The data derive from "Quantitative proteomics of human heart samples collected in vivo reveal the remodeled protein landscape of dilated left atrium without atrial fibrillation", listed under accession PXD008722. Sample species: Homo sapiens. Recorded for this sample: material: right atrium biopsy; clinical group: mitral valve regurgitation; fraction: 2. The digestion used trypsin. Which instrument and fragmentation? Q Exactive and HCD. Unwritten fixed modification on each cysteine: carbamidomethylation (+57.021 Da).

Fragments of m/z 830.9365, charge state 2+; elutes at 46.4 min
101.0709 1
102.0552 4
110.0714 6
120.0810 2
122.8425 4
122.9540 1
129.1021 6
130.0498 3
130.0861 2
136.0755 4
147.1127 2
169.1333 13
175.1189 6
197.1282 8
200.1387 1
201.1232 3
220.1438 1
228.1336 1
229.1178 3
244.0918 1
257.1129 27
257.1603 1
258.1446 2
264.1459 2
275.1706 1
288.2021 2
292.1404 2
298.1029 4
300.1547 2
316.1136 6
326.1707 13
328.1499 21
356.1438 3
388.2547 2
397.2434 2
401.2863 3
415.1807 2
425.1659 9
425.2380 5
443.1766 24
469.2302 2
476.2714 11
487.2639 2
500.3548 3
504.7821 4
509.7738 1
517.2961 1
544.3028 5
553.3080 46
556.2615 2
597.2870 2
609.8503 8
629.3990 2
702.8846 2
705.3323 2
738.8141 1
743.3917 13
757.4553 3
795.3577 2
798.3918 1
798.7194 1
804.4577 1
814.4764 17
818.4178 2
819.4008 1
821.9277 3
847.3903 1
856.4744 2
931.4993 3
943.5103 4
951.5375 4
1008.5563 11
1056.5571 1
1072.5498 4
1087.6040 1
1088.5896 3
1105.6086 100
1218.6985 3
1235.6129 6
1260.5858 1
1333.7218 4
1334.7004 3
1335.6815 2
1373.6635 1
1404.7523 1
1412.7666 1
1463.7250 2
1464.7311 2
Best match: [Formyl]-VEADIPGHGQEVLIR (prob. 0.85)
PTMs: formylation on the N-terminus; Chemical formula: C72H117N21O24; Precursor mass error: +0.2 ppm; Share of listed intensity explained: 74%; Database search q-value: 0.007; Taxon: Homo sapiens; Order taken from the database: V1-E2
Explained peaks:
101.07  Imm-Q
102.06  Imm-E
110.07  Imm-H
175.12  y1
229.12  a2
257.11  b2
288.20  y2
292.14  internal PGH
298.10  internal EAD-H2O
300.15  a3
316.11  internal EAD
326.17  internal DIP
328.15  b3
401.29  y3
415.18  a4
425.17  b4-H2O
443.18  b4
476.27  y8++
500.35  y4
504.78  y9++
544.30  y10-H2O++
553.31  y10++
556.26  b5
609.85  y11++
629.40  y5
702.88  y13++
757.46  y6
814.48  y7
819.40  a8
821.93  precursor-H2O++
847.39  b8
951.54  y8
1008.56  y9
1087.60  y10-H2O
1088.59  y10-NH3
1105.61  y10
1218.70  y11
1260.59  b12
1333.72  y12
1373.66  b13
1404.75  y13